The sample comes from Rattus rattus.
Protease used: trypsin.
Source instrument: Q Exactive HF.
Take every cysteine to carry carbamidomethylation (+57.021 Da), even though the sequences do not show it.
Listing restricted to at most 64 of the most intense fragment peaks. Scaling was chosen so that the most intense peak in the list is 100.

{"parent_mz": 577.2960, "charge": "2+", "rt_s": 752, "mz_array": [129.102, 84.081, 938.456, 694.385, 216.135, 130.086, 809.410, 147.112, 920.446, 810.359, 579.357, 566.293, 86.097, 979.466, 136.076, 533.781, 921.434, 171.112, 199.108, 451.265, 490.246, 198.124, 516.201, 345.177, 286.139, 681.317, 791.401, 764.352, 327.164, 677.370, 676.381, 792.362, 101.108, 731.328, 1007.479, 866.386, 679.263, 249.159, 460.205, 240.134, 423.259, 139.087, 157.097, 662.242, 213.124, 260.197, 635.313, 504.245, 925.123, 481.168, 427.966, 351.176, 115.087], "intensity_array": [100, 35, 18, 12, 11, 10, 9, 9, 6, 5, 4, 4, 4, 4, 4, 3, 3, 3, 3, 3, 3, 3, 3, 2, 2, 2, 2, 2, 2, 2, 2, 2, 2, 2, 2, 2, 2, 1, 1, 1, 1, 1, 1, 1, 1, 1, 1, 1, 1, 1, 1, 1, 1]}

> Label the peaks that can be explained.
imm. K-NH3 84.081
imm. L/I 86.097
imm. K 101.108
y1-H2O 129.102
y1-NH3 130.086
imm. Y 136.076
y1 147.112
b2-H2O 198.124
b2-NH3 199.108
b2 216.135
y2 260.197
b3-H2O 327.164
b3 345.177
y3 423.259
b4 460.205
b8(2+) 504.245
internal EDDR 516.201
y8(2+) 533.781
y4 579.357
y5-H2O 676.381
y5-NH3 677.370
y5 694.385
b6 731.328
y6-H2O 791.401
y6 809.410
y7-H2O 920.446
y7-NH3 921.434
y7 938.456
b8 1007.479

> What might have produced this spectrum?
1. SKEDDRYLK | almost certain, 99%

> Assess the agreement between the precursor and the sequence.
The calculated m/z equals 577.2960; accordingly, the error equals 0.0 ppm.

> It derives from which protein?
Osteopontin (Spp1, P08721, Rattus norvegicus), residues 294 to 302.